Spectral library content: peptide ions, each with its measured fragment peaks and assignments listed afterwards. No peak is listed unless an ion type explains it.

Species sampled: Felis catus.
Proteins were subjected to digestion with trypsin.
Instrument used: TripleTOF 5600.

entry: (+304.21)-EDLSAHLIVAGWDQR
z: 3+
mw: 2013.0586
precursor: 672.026
peakList:
  - [110.072, 100, "imm. H"]
  - [158.094, 10, "y1-NH3"]
  - [175.119, 23, "y1"]
  - [285.165, 10, "y2-H2O"]
  - [286.147, 16, "y2-NH3"]
  - [303.183, 87, "y2"]
  - [305.211, 14, "intact tag"]
  - [406.263, 9, "a1"]
  - [430.170, 9, "internal-WDQ"]
  - [434.252, 15, "b1"]
  - [531.269, 7, "b2-H2O"]
  - [549.278, 75, "b2"]
  - [644.287, 7, "y5-NH3"]
  - [661.304, 12, "y5"]
  - [662.363, 20, "b3"]
  - [731.392, 32, "b4-H2O"]
  - [732.352, 30, "y6"]
  - [749.396, 52, "b4"]
  - [792.442, 13, "a5"]
  - [802.434, 36, "b5-H2O"]
  - [814.398, 6, "y7-NH3"]
  - [820.430, 90, "b5"]
  - [831.399, 39, "y7"]
  - [929.502, 6, "a6"]
  - [944.489, 51, "y8"]
  - [957.495, 55, "b6"]
  - [1057.563, 18, "y9"]
  - [1070.579, 15, "b7"]
How sure: 0.99

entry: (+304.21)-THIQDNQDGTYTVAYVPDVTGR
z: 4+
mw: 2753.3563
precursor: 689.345
peakList:
  - [110.068, 4, "imm. H"]
  - [136.075, 76, "imm. Y"]
  - [158.094, 5, "y1-NH3"]
  - [173.129, 7, "internal-TV-CO"]
  - [175.120, 12, "y1"]
  - [185.092, 7, "internal-PD-CO"]
  - [201.123, 4, "internal-TV"]
  - [207.114, 6, "internal-AY-CO"]
  - [213.086, 34, "internal-PD"]
  - [215.116, 7, "y2-NH3"]
  - [232.140, 6, "y2"]
  - [235.107, 7, "internal-AY"]
  - [272.160, 9, "b2(2+)"]
  - [316.164, 7, "y3-NH3"]
  - [333.184, 4, "y3"]
  - [358.135, 6, "internal-QDN"]
  - [406.255, 19, "b1"]
  - [413.203, 4, "internal-PDVT"]
  - [432.257, 51, "y4"]
  - [515.328, 10, "a2"]
  - [525.317, 6, "b2-H2O"]
  - [543.312, 43, "b2"]
  - [547.286, 17, "y5"]
  - [627.304, 9, "y6-NH3"]
  - [628.403, 11, "a3"]
  - [644.335, 100, "y6"]
  - [656.411, 22, "b3"]
  - [743.400, 8, "y7"]
  - [784.460, 8, "b4"]
  - [830.893, 6, "b12-H2O(2+)"]
  - [899.500, 12, "b5"]
  - [906.464, 31, "y8"]
  - [919.453, 4, "y17-H2O(2+)"]
  - [977.515, 23, "y9"]
  - [1013.536, 9, "b6"]
  - [1076.568, 4, "y10"]
  - [1113.594, 5, "a7"]
  - [1141.590, 12, "b7"]
  - [1238.629, 4, "b8-H2O"]
  - [1239.589, 6, "b8-NH3"]
  - [1256.607, 19, "b8"]
  - [1313.632, 16, "b9"]
  - [1396.680, 23, "b10-H2O"]
  - [1414.692, 10, "b10"]
  - [1661.771, 4, "b12-NH3"]
How sure: 0.99